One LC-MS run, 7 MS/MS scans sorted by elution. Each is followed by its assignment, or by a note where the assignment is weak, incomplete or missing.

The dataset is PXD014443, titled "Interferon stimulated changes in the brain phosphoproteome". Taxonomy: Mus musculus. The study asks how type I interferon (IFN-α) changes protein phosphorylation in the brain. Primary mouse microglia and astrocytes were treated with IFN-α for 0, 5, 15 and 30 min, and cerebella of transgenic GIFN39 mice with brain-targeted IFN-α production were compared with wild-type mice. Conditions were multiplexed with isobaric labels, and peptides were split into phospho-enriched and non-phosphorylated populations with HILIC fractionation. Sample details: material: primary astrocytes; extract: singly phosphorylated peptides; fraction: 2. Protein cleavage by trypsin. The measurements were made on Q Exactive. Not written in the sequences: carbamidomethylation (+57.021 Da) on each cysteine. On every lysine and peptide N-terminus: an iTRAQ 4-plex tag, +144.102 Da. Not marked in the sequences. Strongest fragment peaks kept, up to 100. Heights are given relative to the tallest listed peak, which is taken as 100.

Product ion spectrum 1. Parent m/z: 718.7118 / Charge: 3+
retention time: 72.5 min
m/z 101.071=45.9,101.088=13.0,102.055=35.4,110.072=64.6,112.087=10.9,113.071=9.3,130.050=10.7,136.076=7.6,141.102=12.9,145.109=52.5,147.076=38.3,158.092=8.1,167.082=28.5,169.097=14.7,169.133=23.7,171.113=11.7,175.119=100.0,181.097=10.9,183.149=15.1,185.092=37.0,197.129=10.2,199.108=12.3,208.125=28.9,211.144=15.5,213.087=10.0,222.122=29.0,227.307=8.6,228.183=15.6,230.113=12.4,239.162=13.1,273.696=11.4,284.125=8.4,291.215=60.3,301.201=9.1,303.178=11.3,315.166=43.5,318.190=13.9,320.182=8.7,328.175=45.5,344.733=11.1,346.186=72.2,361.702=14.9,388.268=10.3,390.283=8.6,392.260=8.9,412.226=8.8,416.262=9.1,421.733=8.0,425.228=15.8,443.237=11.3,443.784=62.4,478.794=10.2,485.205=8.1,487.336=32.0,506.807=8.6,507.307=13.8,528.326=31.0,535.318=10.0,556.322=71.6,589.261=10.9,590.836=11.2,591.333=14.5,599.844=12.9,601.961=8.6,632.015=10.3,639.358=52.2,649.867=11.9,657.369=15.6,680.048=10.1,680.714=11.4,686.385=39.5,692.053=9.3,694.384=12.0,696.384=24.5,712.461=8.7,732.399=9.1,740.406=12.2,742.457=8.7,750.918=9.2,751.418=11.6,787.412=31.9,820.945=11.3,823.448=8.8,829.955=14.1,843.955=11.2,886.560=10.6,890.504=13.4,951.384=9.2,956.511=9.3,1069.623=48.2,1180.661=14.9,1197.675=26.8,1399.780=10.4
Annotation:
ion	m/z
y1	175.12
y2	303.18
y3	416.26
y4++	344.73
y6	886.56
y6++	443.78
b3	346.19
b4	443.24
b5	556.32
b6	657.37
y1-NH3	158.09
y8-H3PO4++	506.81
y9-H3PO4	1069.62
y9-H3PO4++	535.32
y10-H3PO4	1197.68
y11-H3PO4++	649.87
y12-H3PO4	1399.78
y13-H3PO4++	750.92
b3-H2O	328.18
b4-H2O	425.23
b6-H2O	639.36
b7-H2O	740.41
b15-H3PO4++	820.95
a3	318.19
a5	528.33
internal-TKL	487.34
Q immonium	101.07
R-NH3 immonium	112.09
tag ion	145.11
y13-H3PO4++ isotope	751.42
Best match: GGSPLTTTQGGS(ph)PTKLQR
Probability: 99%
Backbone bonds with an ion: 9 of 17 | Order taken from the database: G1-S3, T7-S12, P13-T14

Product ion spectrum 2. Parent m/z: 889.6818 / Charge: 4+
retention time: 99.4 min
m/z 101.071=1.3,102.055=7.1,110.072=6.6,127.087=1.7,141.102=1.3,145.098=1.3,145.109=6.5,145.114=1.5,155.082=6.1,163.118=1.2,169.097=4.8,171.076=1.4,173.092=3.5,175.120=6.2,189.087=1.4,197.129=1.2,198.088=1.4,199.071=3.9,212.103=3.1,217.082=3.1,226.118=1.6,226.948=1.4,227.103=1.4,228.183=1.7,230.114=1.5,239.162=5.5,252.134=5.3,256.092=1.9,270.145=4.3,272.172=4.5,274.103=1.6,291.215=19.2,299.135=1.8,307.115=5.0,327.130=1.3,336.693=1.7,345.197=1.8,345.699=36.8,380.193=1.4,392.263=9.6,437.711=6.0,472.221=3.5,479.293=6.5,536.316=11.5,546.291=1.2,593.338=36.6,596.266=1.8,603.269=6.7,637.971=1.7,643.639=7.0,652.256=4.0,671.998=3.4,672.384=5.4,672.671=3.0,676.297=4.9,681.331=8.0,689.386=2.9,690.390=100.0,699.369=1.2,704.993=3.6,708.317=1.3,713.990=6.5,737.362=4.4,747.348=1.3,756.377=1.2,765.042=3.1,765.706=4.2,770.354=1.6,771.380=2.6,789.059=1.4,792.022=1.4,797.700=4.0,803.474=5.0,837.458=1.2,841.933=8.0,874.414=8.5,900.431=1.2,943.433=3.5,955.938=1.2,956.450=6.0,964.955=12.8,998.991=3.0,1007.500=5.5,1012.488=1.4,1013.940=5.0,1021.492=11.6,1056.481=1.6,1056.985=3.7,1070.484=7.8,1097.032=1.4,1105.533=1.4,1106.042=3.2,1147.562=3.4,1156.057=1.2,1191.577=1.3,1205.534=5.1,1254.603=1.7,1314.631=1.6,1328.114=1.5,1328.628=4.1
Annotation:
ion	m/z
y1	291.22
y2	392.26
y3	479.29
y4	536.32
y5	593.34
y6	690.39
y6++	345.70
y7	803.47
b5++	380.19
b6	874.41
b6++	437.71
b9++	652.26
b14++	1013.94
b14+++	676.30
b15++	1070.48
b15+++	713.99
y6-H2O	672.38
y6-H2O++	336.69
b7-H3PO4	943.43
b7-H3PO4++	472.22
b9-H3PO4	1205.53
b9-H3PO4++	603.27
b14-H3PO4++	964.96
b15-H3PO4++	1021.49
b17-H3PO4++	1105.53
b18-H3PO4++	1156.06
b19-H3PO4++	1191.58
internal-PG-CO	127.09
internal-PA-CO	141.10
internal-AT-CO	145.10
internal-PG	155.08
internal-PA	169.10
internal-ST-H2O	171.08
internal-AT	173.09
internal-ST	189.09
internal-SE-H2O	199.07
internal-PGG	212.10
internal-SE	217.08
internal-TAG	230.11
internal-PAT-H2O	252.13
internal-GSE-H2O	256.09
internal-PAT	270.15
internal-GSE	274.10
internal-PGGS	299.14
Q immonium	101.07
E immonium	102.06
tag ion	145.11
b17-H3PO4++ isotope	1106.04
Best match: SQNREDS(ph)FDYSKSNLPATAGSEIPGGSTK
Probability: 99%
Backbone bonds with an ion: 12 of 28 | Order taken from the database: S1-E5, S7-D9, Y10-N14, P16-E22

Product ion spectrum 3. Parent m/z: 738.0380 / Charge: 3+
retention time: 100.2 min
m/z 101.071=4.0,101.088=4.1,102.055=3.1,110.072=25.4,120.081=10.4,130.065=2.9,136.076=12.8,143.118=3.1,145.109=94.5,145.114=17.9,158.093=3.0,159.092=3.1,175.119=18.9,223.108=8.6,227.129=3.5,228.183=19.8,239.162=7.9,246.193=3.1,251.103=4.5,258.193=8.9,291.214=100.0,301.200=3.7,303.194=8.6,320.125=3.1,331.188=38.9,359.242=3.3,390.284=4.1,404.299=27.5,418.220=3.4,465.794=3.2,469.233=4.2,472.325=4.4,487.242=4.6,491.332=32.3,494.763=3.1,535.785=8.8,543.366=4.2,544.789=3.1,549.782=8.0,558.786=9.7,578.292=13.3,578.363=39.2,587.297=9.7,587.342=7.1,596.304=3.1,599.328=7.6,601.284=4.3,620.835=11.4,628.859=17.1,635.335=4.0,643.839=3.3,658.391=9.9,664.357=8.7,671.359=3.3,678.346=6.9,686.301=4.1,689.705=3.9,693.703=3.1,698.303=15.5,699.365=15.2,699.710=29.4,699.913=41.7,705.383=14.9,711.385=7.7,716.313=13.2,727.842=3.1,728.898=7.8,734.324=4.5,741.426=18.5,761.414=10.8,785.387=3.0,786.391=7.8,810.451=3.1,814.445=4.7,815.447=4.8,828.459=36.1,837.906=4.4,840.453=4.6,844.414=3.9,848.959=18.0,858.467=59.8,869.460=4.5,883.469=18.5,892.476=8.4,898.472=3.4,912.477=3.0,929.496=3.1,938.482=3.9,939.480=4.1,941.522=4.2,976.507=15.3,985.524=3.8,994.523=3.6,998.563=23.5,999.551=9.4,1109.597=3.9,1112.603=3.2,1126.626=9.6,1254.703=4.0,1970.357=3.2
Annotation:
ion	m/z
y1	291.21
y2	404.30
y3	491.33
y4	578.36
y5	741.43
y6	828.46
y8	998.56
y9	1126.63
y10++	699.91
y12++	814.45
b1	331.19
b2	418.22
y6-H2O	810.45
y9-NH3	1109.60
y13-H3PO4++	848.96
y14-H3PO4++	892.48
b3-H3PO4	487.24
b4-H3PO4	601.28
b5-H3PO4	716.31
b6-H3PO4++	494.76
b7-H3PO4++	558.79
b8-H3PO4++	587.30
b9-H3PO4++	643.84
a1	303.19
p-H3PO4+++	705.38
internal-SY-CO	223.11
internal-SY	251.10
Q immonium	101.07
Y immonium	136.08
W immonium	159.09
tag ion	145.11
Best match: WSS(ph)NDKQGLSYSSLK
Probability: 99%
Backbone bonds with an ion: 12 of 14 | Order taken from the database: N4-D5, G8-L9

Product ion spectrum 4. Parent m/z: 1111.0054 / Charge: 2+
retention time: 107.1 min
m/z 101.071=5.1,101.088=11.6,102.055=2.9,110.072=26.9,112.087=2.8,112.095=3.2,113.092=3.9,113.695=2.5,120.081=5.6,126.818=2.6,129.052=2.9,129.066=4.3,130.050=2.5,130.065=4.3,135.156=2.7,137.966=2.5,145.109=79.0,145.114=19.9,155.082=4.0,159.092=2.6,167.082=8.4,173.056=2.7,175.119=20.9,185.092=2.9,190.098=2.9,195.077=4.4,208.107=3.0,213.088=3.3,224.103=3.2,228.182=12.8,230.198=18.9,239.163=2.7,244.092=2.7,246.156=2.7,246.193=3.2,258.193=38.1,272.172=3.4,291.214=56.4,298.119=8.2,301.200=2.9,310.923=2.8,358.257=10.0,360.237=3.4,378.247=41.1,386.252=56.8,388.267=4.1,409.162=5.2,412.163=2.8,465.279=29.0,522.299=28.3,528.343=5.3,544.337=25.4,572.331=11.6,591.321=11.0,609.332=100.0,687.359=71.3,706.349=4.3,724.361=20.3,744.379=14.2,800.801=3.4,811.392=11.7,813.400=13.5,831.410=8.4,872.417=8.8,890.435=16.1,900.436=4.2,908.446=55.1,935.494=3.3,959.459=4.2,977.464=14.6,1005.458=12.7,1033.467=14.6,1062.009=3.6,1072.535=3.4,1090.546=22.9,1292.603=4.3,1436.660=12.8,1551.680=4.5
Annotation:
ion	m/z
y1	291.21
y2	378.25
y3	465.28
y4	522.30
y5	609.33
y6	724.36
y7	811.39
y8	908.45
b1	258.19
b2	386.25
b3	572.33
b4	687.36
b5	744.38
b6	831.41
b8	1033.47
y2-H2O	360.24
y5-H2O	591.32
y6-H2O	706.35
y8-H2O	890.44
y9-H3PO4	977.46
y10-H3PO4	1090.55
y12-H3PO4	1292.60
y14-H3PO4	1436.66
y15-H3PO4	1551.68
b6-H2O	813.40
b7-H2O	900.44
a1	230.20
a2	358.26
a3	544.34
p-H3PO4++	1062.01
internal-PS-H2O	167.08
internal-DG	173.06
internal-PS	185.09
Q immonium	101.07
W immonium	159.09
tag ion	145.11
Best match: LQWDGSSDLS(ph)PSDSGSSK
Probability: 99%
Backbone bonds with an ion: 15 of 17 | Order taken from the database: S7-D8, L9-S10

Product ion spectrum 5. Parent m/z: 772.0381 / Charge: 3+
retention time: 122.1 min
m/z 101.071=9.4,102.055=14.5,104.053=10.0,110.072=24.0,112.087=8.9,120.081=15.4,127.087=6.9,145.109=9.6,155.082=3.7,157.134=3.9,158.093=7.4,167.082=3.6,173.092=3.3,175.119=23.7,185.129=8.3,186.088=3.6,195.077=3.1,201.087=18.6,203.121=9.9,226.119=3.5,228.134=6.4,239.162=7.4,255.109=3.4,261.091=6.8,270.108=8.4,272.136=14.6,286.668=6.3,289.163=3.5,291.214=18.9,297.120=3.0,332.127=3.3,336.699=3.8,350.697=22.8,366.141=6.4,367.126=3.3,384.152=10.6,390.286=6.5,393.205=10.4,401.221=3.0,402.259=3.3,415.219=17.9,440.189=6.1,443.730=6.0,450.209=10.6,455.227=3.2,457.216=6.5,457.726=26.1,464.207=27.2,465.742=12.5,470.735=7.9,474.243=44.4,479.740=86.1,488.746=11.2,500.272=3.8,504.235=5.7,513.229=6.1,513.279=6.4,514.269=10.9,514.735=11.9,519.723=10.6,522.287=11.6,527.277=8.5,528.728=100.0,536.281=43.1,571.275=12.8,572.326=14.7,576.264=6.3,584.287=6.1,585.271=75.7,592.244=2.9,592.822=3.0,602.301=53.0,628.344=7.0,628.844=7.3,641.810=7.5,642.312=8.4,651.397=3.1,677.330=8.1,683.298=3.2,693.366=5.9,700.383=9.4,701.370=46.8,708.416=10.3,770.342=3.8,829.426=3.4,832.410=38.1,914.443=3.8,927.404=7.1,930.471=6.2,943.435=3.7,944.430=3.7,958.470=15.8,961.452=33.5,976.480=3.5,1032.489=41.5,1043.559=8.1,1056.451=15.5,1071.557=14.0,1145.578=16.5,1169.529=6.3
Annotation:
ion	m/z
y1	175.12
y2	289.16
y4	474.24
y5	602.30
y6	701.37
y7	832.41
y8	961.45
y9	1032.49
y10	1145.58
b2	402.26
b6	927.40
b6++	464.21
b7	1056.45
b7++	528.73
b8	1169.53
b8++	585.27
b9++	641.81
b10++	677.33
y1-NH3	158.09
y2-NH3	272.14
y4-NH3	457.22
y8-H2O	943.44
y8-NH3	944.43
b4-H3PO4	572.33
b4-H3PO4++	286.67
b5-H3PO4	700.38
b5-H3PO4++	350.70
b6-H3PO4	829.43
b6-H3PO4++	415.22
b7-H3PO4	958.47
b7-H3PO4++	479.74
b7-H2O++	519.72
b8-H3PO4	1071.56
b8-H3PO4++	536.28
b8-H2O++	576.26
b9-H3PO4++	592.82
b10-H3PO4++	628.34
internal-LA-CO	157.13
internal-AE-CO	173.09
internal-LA	185.13
internal-QG	186.09
internal-AE	201.09
internal-VQ	228.13
internal-EM	261.09
internal-AEM	332.13
Q immonium	101.07
E immonium	102.06
M immonium	104.05
R-NH3 immonium	112.09
tag ion	145.11
b10-H3PO4++ isotope	628.84
b9++ isotope	642.31
Best match: TRTS(ph)QEELLAEMVQGQNR
Probability: 65%
Competing matches: TRT(ph)SQEELLAEMVQGQNR (confidence 30%)
Localization is not certain.

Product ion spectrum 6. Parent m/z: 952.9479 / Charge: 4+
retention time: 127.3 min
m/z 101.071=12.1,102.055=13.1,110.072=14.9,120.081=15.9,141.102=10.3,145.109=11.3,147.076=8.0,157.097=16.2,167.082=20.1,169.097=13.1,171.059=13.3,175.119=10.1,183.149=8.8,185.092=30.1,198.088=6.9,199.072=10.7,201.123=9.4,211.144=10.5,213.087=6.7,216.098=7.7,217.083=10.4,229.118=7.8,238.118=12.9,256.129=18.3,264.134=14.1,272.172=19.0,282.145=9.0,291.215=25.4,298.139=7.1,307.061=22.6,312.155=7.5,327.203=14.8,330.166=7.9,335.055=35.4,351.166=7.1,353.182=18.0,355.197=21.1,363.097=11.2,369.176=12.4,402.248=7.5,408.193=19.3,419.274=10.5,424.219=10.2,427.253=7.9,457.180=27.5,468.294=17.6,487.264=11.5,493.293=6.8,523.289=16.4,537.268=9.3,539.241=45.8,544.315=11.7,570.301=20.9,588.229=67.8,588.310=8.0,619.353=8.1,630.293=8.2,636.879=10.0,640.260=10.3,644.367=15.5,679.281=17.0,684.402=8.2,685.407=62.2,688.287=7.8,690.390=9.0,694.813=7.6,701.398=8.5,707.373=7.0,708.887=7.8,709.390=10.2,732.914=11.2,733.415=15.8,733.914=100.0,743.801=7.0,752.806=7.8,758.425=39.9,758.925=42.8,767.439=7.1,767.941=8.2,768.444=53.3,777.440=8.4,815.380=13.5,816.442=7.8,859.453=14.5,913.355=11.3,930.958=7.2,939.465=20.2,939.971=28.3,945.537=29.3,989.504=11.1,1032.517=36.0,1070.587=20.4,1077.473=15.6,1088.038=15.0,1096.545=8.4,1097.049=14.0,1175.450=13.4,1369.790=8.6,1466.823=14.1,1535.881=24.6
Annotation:
ion	m/z
y1	175.12
y2	272.17
y4	468.29
y9++	544.32
y11++	644.37
y12++	708.89
y13++	758.43
y15++	859.45
y16++	939.47
y18++	1032.52
y19++	1096.55
b4	640.26
b7	913.36
b7++	457.18
b9	1175.45
b9++	588.23
b11++	688.29
b12++	752.81
y8-NH3++	487.26
y9-NH3	1070.59
y16-NH3++	930.96
y19-NH3++	1088.04
b3-H3PO4	427.25
b7-H3PO4	815.38
b7-H3PO4++	408.19
b9-H3PO4	1077.47
b9-H3PO4++	539.24
b11-H2O++	679.28
b12-H2O++	743.80
internal-ISE-H2O	312.16
internal-ISE	330.17
internal-CSD	363.10
Q immonium	101.07
E immonium	102.06
H immonium	110.07
F immonium	120.08
tag ion	145.11
y12++ isotope	709.39
y13++ isotope	758.93
y16++ isotope	939.97
y19++ isotope	1097.05
Best match: RGS(ph)DASDFDISEIQSVCSDVETVPQTHRPVPR
Probability: 95%
Backbone bonds with an ion: 16 of 31 | Order taken from the database: R1-D4, A5-D7, F8-D9, I10-S11, S15-V16, S18-D19, T22-V23, P24-R28, P29-V30

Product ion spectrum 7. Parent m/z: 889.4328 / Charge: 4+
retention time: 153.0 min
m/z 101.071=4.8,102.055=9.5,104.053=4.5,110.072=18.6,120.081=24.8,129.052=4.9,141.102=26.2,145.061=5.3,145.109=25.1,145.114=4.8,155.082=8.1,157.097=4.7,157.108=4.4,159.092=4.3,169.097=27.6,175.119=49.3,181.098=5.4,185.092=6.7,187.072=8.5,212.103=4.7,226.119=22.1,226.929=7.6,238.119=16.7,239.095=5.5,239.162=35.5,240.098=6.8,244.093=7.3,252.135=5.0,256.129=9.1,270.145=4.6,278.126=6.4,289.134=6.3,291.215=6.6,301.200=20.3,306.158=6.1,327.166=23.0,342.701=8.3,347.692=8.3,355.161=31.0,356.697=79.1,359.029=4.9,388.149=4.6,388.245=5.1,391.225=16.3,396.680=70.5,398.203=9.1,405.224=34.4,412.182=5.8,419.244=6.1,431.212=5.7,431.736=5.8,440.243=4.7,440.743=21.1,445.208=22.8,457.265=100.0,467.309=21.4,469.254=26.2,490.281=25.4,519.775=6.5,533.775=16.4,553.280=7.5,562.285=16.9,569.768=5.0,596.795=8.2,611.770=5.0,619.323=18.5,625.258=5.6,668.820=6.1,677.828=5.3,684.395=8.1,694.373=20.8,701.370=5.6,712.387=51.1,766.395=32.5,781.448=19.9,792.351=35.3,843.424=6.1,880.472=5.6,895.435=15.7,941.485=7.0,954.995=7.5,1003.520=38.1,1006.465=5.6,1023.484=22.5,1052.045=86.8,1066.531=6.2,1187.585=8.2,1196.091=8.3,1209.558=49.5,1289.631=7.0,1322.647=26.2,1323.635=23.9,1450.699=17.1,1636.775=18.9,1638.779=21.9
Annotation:
ion	m/z
y1	175.12
y2	306.16
y3	419.24
y4	490.28
y5	619.32
y6	766.40
y7	895.44
y8	1023.48
y10	1209.56
y11	1322.65
y12	1450.70
y13	1636.78
y14++	955.00
y15++	1003.52
y16++	1052.05
y20++	1196.09
b2	388.25
b3++	278.13
b5++	355.16
y1-H2O	157.11
y2-NH3	289.13
y8-NH3	1006.47
y20-NH3++	1187.59
b3-H3PO4	457.27
b6-H3PO4	712.39
b6-H2O	792.35
b6-H3PO4++	356.70
b6-H2O++	396.68
b7-H3PO4++	405.22
b7-H2O++	445.21
b8-H3PO4	880.47
b8-H3PO4++	440.74
b9-H3PO4++	469.25
b10-H3PO4	1066.53
b10-H3PO4++	533.78
b11-H3PO4++	562.29
b14-H3PO4++	677.83
internal-PA-CO	141.10
internal-GS	145.06
internal-PG	155.08
internal-SP-CO	157.10
internal-PA	169.10
internal-SP	185.09
internal-GE	187.07
internal-PAG	226.12
internal-PGT-H2O	238.12
internal-GEG	244.09
internal-TPA-H2O	252.14
internal-PGT	256.13
internal-TPA	270.15
internal-GTPA	327.17
internal-PAGEG	412.18
internal-PPK	467.31
internal-PKWQ	684.40
internal-PPKWQ	781.45
Q immonium	101.07
E immonium	102.06
M immonium	104.05
F immonium	120.08
W immonium	159.09
tag ion	145.11
Best match: SRS(ph)PGTPAGEGSGSPPKWQIGEQEFEALMR
Probability: 90%
Competing matches: S(ph)RSPGTPAGEGSGSPPKWQIGEQEFEALMR (confidence 5%)
Localization is not certain.
Backbone bonds with an ion: 19 of 29 | Order taken from the database: S1-R2, P4-G5, T6-E10, G11-S14, G21-E22